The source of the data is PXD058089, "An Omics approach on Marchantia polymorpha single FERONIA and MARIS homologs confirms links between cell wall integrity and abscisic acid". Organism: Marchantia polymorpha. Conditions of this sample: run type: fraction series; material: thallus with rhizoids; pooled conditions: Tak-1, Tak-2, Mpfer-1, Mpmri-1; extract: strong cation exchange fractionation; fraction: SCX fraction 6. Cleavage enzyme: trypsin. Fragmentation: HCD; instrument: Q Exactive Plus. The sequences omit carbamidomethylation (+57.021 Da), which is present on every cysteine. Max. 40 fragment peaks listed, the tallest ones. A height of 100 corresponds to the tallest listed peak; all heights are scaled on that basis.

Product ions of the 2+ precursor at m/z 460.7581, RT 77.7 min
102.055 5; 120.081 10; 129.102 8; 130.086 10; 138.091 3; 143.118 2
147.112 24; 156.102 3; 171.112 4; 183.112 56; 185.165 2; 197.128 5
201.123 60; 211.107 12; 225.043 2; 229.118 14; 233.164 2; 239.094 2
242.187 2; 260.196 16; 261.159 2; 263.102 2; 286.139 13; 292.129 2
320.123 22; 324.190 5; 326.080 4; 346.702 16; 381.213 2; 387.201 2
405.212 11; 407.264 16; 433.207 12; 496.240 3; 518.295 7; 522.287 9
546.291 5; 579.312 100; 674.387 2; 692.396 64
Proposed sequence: EVLGDFLK
Probability correct: 0.99
Modified residues: none; Molecular formula: C43H69N9O13; Calculated mass: 919.5015 Da; Intensity explained: 81%; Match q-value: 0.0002; Neutral mass: 919.502 Da; Stretches of unproven order: E1-V2
Peak identities: {"y1": 147.11, "y2": 260.20, "y3": 407.26, "y4": 522.29, "y5": 579.31, "y6": 692.40, "y6++": 346.70, "b2": 229.12, "y1-H2O": 129.10, "y1-NH3": 130.09, "y2-H2O": 242.19, "y6-H2O": 674.39, "b2-H2O": 211.11, "b3-H2O": 324.19, "b4-H2O": 381.21, "b5-H2O": 496.24, "a1": 102.06, "a2": 201.12, "internal-LG-CO": 143.12, "internal-LG": 171.11, "internal-FL-CO": 233.16, "internal-FL": 261.16, "internal-DF": 263.10, "internal-LGD": 286.14, "internal-GDF": 320.12, "internal-LGDF": 433.21, "imm. F": 120.08}